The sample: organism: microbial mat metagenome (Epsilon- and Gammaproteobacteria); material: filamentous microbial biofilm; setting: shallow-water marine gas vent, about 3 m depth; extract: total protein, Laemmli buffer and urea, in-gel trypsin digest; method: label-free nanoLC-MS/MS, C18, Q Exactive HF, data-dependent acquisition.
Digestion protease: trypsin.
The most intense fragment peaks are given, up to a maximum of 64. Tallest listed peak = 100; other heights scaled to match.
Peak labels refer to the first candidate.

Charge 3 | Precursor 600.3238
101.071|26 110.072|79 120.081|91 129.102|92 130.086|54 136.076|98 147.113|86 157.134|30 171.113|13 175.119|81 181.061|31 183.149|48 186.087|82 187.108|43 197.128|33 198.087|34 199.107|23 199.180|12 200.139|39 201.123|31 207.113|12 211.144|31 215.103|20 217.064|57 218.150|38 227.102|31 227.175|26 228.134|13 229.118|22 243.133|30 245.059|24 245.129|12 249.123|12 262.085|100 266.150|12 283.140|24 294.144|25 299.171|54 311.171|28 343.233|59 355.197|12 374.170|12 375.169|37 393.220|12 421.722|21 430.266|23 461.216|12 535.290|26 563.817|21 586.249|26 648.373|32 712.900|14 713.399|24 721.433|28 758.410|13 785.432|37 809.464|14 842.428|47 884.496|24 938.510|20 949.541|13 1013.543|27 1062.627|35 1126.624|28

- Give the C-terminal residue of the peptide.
  Lysine, i.e. K.

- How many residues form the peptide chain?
  The peptide has 16 residues.

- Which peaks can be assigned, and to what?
  101.07 [imm(Q)] | 110.07 [imm(H)] | 129.10 [y1-H2O] | 130.09 [y1-NH3] | 147.11 [y1] | 198.09 [b2-CH4SO] | 200.14 [y2-H2O] | 201.12 [y2-NH3] | 218.15 [y2] | 245.06 [b2-NH3] | 262.09 [b2] | 299.17 [internal-IGQ] | 311.17 [b3-CH4SO] | 375.17 [b3] | 393.22 [y7^2] | 535.29 [y5] | 563.82 [y10^2] | 648.37 [y6] | 712.90 [y13^2] | 721.43 [y7-CH4SO] | 785.43 [y7] | 884.50 [y8] | 949.54 [y9-CH4SO] | 1013.54 [y9] | 1062.63 [y10-CH4SO] | 1126.62 [y10]

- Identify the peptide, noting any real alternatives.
  M[Oxidation]NIGQILEVHLGM[Oxidation]IAK
How sure: 99%